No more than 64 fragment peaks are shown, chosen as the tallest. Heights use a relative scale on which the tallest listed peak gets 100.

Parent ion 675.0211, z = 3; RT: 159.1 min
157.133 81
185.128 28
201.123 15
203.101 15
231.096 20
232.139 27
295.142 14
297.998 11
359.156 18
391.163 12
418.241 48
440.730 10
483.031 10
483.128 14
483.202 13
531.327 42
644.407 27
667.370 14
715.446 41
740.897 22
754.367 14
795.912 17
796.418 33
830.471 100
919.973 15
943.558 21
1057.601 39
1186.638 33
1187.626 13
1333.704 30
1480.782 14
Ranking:
1. AITEQFFENIDALLK(+58.01)GR: 75%
Ions assigned: y7 (830.471); a2 (157.133); y3 (418.241); y4 (531.327); y6 (715.446); y9 (1057.601); y10 (1186.638); y13-17(2+) (796.418); y11 (1333.704); b2 (185.128); y2 (232.139); y5 (644.407); y12(2+) (740.897); y8 (943.558); internal TE (231.096); internal TEQ (359.156); y13-18(2+) (795.912); internal TE-28 (203.101); y15(2+) (919.973); y11(2+) (667.370); y12 (1480.782); internal FF (295.142); internal FEN (391.163)

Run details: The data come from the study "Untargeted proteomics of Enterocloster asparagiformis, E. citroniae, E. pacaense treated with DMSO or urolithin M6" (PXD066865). Sample conditions: material: cell lysate; treatment: vehicle (DMSO); time: 4 h. The protein sample was treated with trypsin for digestion. The data come from Orbitrap Fusion.